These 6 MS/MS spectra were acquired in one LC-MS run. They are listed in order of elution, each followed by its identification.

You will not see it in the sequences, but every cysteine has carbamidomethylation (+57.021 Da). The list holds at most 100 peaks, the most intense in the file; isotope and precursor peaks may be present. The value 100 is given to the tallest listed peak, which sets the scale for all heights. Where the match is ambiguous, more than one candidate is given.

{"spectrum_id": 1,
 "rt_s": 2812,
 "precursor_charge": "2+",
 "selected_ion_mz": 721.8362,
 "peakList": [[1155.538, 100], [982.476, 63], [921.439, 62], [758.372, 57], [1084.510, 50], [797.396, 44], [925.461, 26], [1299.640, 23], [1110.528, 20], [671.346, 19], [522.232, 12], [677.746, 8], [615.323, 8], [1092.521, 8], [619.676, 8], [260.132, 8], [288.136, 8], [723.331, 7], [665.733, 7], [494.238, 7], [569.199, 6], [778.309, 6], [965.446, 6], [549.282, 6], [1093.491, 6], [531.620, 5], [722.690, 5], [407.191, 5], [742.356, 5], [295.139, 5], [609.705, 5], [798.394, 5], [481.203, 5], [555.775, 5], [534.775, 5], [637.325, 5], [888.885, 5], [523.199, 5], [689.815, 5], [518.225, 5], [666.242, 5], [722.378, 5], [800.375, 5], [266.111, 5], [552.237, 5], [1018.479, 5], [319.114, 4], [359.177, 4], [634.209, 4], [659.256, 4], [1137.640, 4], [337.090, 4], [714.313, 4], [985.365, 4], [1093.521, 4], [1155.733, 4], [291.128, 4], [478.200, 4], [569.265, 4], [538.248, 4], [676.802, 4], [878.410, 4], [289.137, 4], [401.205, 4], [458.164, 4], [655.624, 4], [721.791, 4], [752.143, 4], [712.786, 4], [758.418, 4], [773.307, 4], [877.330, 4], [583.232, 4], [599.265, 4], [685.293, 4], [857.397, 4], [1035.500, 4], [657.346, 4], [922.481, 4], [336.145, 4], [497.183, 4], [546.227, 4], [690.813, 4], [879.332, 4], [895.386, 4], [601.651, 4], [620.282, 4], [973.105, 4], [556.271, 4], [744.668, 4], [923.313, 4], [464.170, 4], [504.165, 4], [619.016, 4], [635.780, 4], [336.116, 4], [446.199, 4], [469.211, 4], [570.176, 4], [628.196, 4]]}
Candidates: {"TWAYYSGVNPER": 0.90}
Molecular formula: C66H91N17O20
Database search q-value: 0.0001
Fragment assignments:
b2 288.136
b3 359.177
y3 401.205
int YSGV 407.191
a4 494.238
b4 522.232
y10-H2O++ 569.265
y6 671.346
b5 685.293
y7 758.372
y8 921.439
y9 1084.510
y10 1155.538

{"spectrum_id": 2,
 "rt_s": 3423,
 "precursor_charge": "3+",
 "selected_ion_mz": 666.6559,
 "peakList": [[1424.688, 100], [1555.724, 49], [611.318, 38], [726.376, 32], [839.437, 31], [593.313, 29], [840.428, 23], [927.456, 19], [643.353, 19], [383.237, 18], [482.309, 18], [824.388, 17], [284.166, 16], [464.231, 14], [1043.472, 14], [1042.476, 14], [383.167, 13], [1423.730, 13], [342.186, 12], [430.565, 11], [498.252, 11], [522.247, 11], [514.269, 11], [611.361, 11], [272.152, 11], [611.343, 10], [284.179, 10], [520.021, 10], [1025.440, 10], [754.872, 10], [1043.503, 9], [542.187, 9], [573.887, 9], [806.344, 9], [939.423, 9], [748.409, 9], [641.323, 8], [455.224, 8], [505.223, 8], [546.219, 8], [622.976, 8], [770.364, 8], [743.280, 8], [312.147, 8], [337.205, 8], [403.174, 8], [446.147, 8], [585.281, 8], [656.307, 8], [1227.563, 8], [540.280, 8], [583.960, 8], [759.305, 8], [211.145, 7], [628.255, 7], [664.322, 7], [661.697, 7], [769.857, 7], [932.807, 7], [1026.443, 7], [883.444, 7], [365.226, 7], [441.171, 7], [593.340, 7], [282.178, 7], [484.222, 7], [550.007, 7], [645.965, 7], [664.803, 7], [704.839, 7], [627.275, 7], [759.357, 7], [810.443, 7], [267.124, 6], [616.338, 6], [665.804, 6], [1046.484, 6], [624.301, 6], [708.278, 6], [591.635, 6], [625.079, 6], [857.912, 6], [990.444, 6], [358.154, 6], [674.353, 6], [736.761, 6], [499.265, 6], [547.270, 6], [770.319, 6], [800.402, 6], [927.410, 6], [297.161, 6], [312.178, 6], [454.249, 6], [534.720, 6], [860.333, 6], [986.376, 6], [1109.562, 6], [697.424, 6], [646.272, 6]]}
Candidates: {"MTPIMPTAIDSNDEVVHK": 0.99}
Molecular formula: C85H140N22O29S2
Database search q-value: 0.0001
Fragment assignments:
y2 284.166
int PIM 342.186
y3-H2O 365.226
y3 383.237
int SNDE 446.147
y8-H2O++ 455.224
y8++ 464.231
y4 482.309
int PTAID 498.252
int PIMPT 540.280
y5-H2O 593.340
int PIMPTA 611.318
y5 611.343
y17+++ 622.976
y12++ 664.322
y6 726.376
y14-NH3++ 769.857
y14-NH3++ isotope 770.364
y7 840.428
y16++ 883.444
y8 927.456
y9-NH3 1025.440
y9-NH3 isotope 1026.443
y9 1042.476
y9 isotope 1043.472
y13 1424.688
y14 1555.724

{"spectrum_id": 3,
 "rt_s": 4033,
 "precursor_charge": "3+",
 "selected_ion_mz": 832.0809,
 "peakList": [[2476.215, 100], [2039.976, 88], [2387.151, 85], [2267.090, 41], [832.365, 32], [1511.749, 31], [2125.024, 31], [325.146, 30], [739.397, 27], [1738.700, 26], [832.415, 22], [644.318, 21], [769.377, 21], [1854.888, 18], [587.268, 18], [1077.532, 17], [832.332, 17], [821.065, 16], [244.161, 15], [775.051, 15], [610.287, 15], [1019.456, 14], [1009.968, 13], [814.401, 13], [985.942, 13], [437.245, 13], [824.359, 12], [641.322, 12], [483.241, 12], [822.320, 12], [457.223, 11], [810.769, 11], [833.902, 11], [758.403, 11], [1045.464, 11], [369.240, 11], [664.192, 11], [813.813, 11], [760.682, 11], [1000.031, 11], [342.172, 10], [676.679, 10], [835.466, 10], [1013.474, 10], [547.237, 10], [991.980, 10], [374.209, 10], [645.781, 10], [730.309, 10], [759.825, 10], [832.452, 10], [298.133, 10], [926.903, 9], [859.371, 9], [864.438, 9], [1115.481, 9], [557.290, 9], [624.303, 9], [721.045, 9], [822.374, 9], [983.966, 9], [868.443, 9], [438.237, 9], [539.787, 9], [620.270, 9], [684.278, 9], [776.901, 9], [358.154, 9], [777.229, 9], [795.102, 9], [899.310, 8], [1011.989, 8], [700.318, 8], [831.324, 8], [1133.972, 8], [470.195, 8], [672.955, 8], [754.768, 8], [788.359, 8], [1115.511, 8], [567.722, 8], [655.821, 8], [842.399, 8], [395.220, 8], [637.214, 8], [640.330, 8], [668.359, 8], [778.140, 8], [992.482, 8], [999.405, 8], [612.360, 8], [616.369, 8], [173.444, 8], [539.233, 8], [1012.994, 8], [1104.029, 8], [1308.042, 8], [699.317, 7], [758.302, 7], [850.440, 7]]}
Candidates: {"QVNLGQEVNLQVDFNNHSDVPK": 0.90}
Molecular formula: C107H168N32O37
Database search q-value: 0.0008
Fragment assignments:
y2 244.161
b3-NH3 325.146
b3 342.172
b4-H2O 437.245
b4-NH3 438.237
b6 640.330
y12++ 700.318
b7 769.377
b8-H2O 850.440
b8 868.443
y17++ 991.980
y17++ isotope 992.482
b18-H2O++ 1009.968
y18-NH3++ 1011.989
y16 1854.888
y18 2039.976
y20 2267.090

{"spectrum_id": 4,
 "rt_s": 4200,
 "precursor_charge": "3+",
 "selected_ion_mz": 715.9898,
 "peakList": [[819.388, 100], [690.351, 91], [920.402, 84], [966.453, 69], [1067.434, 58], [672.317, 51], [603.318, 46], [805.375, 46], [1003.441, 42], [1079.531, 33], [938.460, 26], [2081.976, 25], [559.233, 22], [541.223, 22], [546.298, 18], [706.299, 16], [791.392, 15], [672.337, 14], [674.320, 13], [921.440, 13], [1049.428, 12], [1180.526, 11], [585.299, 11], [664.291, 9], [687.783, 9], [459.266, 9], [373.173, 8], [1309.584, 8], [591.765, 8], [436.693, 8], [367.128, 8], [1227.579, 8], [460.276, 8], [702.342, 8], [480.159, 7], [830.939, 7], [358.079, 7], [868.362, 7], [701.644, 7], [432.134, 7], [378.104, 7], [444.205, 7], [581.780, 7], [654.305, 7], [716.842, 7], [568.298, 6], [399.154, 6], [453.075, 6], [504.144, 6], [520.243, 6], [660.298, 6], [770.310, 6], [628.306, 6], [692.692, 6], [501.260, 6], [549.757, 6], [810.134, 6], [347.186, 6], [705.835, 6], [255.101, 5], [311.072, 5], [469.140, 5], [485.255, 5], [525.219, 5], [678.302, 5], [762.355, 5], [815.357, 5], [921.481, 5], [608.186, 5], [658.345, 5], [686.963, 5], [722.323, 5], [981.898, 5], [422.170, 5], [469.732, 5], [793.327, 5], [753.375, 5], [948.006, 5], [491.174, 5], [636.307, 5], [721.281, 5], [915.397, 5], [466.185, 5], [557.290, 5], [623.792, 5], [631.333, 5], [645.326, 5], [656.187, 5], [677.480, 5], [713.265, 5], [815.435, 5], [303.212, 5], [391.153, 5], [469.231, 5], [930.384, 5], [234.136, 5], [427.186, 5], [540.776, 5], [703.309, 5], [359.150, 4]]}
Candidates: {"KDEADIFFLM(+15.99)DDSGSIGNR": 0.99}
Molecular formula: C91H140N24O34S
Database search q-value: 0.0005
Fragment assignments:
b3 373.173
b4-NH3 427.186
b4 444.205
y4 459.266
y10-H2O++ 525.219
b5-H2O 541.223
y5 546.298
b5 559.233
y6-H2O 585.299
y6 603.318
b6-H2O 654.305
y12++ 664.291
b6 672.317
y7-H2O 672.337
y7 690.351
a7 791.392
y8 805.375
b7 819.388
y9 920.402
a8 938.460
b8 966.453
y10-CH4SO 1003.441
y10-H2O 1049.428
y10 1067.434
b9 1079.531
y11 1180.526
y12-H2O 1309.584

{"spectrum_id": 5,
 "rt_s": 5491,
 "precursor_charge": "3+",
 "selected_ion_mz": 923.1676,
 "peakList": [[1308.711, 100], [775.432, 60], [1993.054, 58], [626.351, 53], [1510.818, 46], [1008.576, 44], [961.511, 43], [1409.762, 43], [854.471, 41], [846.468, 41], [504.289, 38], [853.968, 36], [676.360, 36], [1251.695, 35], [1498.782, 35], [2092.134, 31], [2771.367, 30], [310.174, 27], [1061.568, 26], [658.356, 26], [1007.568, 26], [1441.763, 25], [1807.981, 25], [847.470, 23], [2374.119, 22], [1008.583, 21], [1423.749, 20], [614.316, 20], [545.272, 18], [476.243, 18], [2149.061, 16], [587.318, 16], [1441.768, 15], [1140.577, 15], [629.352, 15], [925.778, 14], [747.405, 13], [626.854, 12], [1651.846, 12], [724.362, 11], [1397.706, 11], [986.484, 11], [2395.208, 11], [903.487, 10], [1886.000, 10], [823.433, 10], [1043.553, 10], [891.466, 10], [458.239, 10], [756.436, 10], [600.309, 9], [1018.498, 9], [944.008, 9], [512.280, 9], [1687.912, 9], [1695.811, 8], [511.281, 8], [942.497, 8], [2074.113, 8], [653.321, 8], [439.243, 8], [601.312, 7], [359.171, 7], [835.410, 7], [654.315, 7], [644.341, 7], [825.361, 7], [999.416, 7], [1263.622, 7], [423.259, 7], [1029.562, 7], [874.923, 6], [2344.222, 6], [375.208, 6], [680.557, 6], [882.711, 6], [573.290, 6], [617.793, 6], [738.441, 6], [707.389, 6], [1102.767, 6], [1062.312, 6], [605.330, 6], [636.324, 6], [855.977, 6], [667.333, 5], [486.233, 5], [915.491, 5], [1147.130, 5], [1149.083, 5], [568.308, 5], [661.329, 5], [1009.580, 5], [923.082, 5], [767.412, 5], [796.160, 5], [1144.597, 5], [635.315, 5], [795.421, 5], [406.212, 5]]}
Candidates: {"VAFSASLVAGGTPVTTGPFPTATTLIYK": 0.99}
Molecular formula: C129H203N29O38
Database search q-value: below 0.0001
Fragment assignments:
y2 310.174
y3 423.259
b5-H2O 458.239
b5 476.243
y9++ 504.289
b6-H2O 545.272
y11++ 626.351
y11++ isotope 626.854
b7-H2O 658.356
b7 676.360
y6 738.441
y14-NH3++ 747.405
b8 775.432
b9 846.468
b9 isotope 847.470
y16++ 853.968
y16++ isotope 854.471
b10 903.487
b11-H2O 942.497
y19++ 961.511
y9 1007.568
b12-H2O 1043.553
b12 1061.568
y11 1251.695
y12 1308.711
y13 1409.762
b16-H2O 1441.768
b17-H2O 1498.782
y14 1510.818
y17 1807.981
y20 1993.054
y21-H2O 2074.113
y21 2092.134

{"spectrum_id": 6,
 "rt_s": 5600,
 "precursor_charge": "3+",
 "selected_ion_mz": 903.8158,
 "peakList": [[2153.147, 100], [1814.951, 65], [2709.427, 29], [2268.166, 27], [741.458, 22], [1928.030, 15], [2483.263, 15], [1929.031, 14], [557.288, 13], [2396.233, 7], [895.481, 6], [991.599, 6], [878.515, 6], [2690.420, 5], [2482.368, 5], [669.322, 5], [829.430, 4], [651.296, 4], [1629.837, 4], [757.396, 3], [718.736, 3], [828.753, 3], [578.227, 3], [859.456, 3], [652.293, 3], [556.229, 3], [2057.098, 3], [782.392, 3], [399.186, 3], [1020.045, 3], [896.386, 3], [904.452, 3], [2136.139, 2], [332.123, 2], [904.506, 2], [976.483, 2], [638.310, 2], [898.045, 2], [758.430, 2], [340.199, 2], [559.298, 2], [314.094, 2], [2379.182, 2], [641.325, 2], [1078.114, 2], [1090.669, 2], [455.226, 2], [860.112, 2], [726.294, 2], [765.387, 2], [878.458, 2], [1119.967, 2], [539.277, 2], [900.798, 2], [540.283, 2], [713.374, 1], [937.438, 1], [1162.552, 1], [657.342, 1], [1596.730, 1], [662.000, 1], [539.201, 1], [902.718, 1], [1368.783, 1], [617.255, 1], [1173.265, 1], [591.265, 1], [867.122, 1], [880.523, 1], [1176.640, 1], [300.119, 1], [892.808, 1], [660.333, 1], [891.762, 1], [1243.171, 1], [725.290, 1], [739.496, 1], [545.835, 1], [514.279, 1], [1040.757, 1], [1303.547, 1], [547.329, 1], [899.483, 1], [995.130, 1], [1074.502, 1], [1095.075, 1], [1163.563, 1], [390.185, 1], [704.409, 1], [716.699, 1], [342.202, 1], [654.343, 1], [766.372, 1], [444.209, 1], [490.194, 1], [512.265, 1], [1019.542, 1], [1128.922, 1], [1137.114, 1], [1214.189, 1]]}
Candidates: {"LISQDPQLPSDFMFVIHPVTGVIR": 0.99}
Molecular formula: C125H197N31O34S
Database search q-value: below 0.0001
Fragment assignments:
int PSD 300.119
int ISQD 444.209
b5-H2O 539.277
y10++ 545.835
b5 557.288
int PSDFM 578.227
int PQLPSD 638.310
b6 654.343
int PSDFMF 725.290
y7 741.458
y13++ 758.430
b7 782.392
y15++ 859.456
b8-NH3 878.458
y8 878.515
b8 895.481
b17-NH3++ 976.483
y9 991.599
y18-H2O++ 1019.542
y18-NH3++ 1020.045
y10 1090.669
y12 1368.783
y16 1814.951
y17 1928.030
y17 isotope 1929.031
y19-NH3 2136.139
y19 2153.147
y20 2268.166
y21-NH3 2379.182
y21 2396.233
y22 2483.263
p 2709.427

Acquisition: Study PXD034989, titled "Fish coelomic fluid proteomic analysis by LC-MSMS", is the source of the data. The proteins were cleaved with trypsin. Instrument for these spectra: timsTOF Pro.